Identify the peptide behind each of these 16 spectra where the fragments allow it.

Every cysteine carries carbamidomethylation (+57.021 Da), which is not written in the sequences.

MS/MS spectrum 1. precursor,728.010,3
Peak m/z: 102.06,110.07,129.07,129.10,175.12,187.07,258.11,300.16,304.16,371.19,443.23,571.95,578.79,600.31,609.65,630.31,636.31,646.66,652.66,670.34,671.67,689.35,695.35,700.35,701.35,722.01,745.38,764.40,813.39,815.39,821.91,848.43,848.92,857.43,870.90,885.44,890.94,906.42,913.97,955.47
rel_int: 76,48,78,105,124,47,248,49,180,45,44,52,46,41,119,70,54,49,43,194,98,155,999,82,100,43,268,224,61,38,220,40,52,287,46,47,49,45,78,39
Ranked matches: not identified
Measured neutral mass: 2181.008 Da

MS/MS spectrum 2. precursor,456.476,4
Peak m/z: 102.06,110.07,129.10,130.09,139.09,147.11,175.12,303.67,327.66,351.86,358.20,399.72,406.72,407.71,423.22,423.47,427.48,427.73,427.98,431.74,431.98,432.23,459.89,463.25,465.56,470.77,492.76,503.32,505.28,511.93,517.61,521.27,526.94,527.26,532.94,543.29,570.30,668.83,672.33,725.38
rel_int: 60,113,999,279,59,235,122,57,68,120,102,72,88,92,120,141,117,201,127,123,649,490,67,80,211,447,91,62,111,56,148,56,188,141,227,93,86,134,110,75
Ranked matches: no confident match
Measured neutral mass: 1821.875 Da

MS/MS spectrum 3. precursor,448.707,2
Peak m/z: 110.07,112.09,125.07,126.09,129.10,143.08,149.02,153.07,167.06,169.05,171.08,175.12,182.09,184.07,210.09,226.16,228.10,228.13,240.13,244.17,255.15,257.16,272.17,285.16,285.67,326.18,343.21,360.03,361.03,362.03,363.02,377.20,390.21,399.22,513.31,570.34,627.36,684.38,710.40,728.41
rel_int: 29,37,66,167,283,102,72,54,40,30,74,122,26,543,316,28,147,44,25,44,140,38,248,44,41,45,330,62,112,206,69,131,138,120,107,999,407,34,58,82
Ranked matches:
1. S[Phospho]LCLAPR [almost certain]
Chemical formula: C34H62N11O13PS; Measured neutral mass: 895.399 Da
What each peak is: {"112.09": "imm. R-NH3", "175.12": "y1", "255.15": "y2-NH3", "272.17": "y2", "326.18": "y3-NH3", "343.21": "y3"}

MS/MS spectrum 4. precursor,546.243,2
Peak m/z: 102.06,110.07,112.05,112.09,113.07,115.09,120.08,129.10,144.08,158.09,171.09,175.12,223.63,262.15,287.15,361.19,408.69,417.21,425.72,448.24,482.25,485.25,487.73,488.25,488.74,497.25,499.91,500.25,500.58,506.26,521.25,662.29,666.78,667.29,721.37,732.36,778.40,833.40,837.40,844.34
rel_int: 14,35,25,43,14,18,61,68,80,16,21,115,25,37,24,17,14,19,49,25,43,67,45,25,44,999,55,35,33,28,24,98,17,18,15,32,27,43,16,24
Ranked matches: unassigned
Measured neutral mass: 1090.471 Da

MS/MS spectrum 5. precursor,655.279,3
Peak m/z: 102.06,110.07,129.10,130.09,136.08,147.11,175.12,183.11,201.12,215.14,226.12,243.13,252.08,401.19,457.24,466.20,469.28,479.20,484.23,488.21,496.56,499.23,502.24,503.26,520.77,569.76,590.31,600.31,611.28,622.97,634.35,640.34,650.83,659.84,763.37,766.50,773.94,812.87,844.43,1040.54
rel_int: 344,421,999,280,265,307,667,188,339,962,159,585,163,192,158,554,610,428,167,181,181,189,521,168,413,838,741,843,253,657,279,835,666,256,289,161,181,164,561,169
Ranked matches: not identified
Measured neutral mass: 1962.815 Da

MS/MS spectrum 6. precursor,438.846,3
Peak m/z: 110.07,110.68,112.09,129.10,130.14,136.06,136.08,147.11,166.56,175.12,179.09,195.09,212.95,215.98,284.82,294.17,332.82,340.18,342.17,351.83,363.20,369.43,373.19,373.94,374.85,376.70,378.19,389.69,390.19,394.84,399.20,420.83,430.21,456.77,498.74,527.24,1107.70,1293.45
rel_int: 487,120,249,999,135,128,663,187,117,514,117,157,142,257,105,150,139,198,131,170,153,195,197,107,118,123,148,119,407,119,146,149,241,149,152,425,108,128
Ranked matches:
1. YGHNREDS[Phospho]TR [more likely than not]
2. YGHNREDST[Phospho]R [less likely]
Same sequence; the site is what is uncertain.
Measured neutral mass: 1313.516 Da
What each peak is for the leading candidate: {"110.07": "imm. H", "112.09": "imm. R-NH3", "136.08": "imm. Y", "175.12": "y1", "373.19": "y6-H3PO4²⁺", "430.21": "y7-H3PO4²⁺", "498.74": "y8-H3PO4²⁺", "527.24": "y9-H3PO4²⁺"}

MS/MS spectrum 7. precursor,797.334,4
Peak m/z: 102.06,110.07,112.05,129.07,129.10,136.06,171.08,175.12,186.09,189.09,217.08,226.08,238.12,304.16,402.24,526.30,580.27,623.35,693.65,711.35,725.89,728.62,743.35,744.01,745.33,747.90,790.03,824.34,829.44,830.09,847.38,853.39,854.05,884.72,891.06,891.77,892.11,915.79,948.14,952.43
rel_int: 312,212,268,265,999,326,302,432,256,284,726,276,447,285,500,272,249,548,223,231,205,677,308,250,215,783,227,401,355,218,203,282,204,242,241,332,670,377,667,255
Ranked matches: unassigned
Measured neutral mass: 3185.307 Da

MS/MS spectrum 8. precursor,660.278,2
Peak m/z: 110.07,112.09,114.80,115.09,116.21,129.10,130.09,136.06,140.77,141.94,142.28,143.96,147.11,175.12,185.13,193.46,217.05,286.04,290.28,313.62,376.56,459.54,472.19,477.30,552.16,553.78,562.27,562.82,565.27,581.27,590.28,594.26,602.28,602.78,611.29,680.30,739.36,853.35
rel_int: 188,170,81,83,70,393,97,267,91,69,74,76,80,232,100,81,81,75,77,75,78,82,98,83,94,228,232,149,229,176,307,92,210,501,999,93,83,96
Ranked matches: no reliable match
Measured neutral mass: 1318.541 Da

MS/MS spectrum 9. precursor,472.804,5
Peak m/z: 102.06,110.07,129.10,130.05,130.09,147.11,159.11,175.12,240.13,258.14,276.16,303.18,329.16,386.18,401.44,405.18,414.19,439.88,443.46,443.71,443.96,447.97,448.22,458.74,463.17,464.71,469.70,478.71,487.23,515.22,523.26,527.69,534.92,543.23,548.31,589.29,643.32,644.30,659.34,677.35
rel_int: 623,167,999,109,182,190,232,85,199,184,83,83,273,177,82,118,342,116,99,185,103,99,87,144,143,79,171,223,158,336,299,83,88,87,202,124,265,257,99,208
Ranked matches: unidentified
Measured neutral mass: 2358.984 Da

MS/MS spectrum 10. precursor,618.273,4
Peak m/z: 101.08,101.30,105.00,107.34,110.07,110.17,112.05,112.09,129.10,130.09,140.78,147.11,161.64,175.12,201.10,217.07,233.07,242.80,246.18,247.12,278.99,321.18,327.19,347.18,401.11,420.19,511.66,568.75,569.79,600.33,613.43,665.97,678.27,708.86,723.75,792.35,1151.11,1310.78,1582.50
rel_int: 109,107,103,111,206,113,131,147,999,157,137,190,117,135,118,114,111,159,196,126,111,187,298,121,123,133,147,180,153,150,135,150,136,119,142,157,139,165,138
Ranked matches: not identified
Measured neutral mass: 2469.063 Da

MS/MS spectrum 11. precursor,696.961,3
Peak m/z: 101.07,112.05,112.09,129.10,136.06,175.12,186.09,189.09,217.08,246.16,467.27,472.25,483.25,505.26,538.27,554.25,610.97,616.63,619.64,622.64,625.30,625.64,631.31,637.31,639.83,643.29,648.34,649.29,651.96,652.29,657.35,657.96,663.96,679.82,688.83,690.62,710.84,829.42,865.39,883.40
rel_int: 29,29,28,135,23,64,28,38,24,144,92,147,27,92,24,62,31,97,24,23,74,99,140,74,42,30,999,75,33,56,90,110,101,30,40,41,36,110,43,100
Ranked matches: not identified
Measured neutral mass: 2087.861 Da

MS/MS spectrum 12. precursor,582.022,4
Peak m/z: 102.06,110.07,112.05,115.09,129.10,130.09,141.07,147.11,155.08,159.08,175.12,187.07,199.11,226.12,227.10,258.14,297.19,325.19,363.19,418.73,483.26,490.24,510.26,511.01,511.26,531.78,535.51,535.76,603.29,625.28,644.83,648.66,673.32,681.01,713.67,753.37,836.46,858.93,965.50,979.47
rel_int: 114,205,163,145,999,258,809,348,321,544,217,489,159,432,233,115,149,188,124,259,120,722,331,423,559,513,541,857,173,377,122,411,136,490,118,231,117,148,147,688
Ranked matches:
1. ADPGAVKDKAS[Phospho]PEPEKDFSEK [almost certain]
Chemical formula: C97H154N25O39P; Measured neutral mass: 2324.059 Da
What each peak is: {"102.06": "imm. E", "129.10": "y1-H2O", "130.09": "y1-NH3", "147.11": "y1", "159.08": "a2", "187.07": "b2", "226.12": "int. PGA", "258.14": "y2-H2O", "325.19": "int. PGAV", "363.19": "y3", "490.24": "y8²⁺", "510.26": "y4", "535.51": "y19⁴⁺", "535.76": "y19⁴⁺ isotope", "603.29": "y10²⁺", "625.28": "y5", "713.67": "y19³⁺", "753.37": "y6", "858.93": "y15-H3PO4²⁺", "979.47": "y8"}

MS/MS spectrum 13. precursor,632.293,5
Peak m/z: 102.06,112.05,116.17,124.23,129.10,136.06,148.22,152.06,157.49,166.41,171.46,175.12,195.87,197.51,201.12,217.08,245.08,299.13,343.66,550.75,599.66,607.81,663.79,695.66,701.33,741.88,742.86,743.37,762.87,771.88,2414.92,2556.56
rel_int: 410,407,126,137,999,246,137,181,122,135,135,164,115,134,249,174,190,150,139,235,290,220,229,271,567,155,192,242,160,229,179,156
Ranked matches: unassigned
Measured neutral mass: 3156.429 Da

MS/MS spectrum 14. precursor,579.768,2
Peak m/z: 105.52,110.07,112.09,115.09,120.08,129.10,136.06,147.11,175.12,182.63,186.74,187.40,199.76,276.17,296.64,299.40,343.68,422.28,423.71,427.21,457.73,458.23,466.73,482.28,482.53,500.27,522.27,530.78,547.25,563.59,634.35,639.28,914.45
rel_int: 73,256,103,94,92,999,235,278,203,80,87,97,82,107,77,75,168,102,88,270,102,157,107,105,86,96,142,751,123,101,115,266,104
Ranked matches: unknown
Measured neutral mass: 1157.521 Da

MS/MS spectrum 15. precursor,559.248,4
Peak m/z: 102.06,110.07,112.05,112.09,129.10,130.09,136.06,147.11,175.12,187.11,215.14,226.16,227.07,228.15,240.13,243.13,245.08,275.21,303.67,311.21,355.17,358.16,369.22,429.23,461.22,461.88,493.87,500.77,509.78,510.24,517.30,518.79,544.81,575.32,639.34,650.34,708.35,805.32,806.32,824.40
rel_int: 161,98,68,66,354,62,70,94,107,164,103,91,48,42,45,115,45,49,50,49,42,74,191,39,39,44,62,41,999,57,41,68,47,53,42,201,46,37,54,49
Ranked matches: no reliable match
Measured neutral mass: 2232.963 Da

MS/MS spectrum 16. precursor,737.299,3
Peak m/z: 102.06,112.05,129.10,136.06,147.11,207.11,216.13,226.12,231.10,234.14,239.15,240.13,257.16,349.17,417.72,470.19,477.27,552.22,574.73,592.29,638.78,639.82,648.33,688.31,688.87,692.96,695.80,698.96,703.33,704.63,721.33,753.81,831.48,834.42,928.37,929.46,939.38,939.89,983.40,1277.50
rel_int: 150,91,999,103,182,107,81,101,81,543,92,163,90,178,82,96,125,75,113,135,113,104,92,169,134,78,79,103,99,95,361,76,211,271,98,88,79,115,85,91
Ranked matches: unidentified
Measured neutral mass: 2208.875 Da

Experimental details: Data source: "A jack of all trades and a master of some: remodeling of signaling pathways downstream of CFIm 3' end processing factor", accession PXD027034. The origin of the sample is Homo sapiens. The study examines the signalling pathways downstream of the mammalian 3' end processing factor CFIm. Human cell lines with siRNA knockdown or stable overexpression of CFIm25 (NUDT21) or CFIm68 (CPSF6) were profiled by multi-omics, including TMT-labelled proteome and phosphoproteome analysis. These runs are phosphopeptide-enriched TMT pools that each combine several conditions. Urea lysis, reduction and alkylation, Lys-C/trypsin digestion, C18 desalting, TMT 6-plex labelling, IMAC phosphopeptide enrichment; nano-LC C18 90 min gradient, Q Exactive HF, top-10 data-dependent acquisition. The experiment used Q Exactive HF as its mass spectrometer.